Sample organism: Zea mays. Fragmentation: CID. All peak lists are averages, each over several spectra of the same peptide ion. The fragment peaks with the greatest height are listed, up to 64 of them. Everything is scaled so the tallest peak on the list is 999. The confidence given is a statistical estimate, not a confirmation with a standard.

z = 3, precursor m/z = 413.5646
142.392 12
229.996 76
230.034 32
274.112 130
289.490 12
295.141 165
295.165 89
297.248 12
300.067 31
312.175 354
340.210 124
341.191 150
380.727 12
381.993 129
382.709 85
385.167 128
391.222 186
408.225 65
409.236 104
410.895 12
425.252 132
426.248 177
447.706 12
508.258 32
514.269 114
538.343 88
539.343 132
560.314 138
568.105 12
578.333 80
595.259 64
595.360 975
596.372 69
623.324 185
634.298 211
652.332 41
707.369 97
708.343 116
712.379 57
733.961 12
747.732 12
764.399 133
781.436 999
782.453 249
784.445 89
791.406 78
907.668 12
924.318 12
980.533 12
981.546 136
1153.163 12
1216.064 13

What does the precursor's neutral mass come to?
1237.672 Da, the result of (m/z minus 1.00728) times 3.

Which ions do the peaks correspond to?
y2 +HR: 312.175
y3 +I: 425.252
y4 +L: 538.343
y5 +G: 595.360
y6 +W: 781.436
y6 2+: 391.222
y8 +SL: 981.546
y2-NH3: 295.141
y3-NH3: 408.225
y5-NH3: 578.333
y6-NH3: 764.399
y6-NH3 2+: 382.709
int WS: 274.112
y5 isotope: 596.372

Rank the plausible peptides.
{"AWSLWGLIHR": "99%"}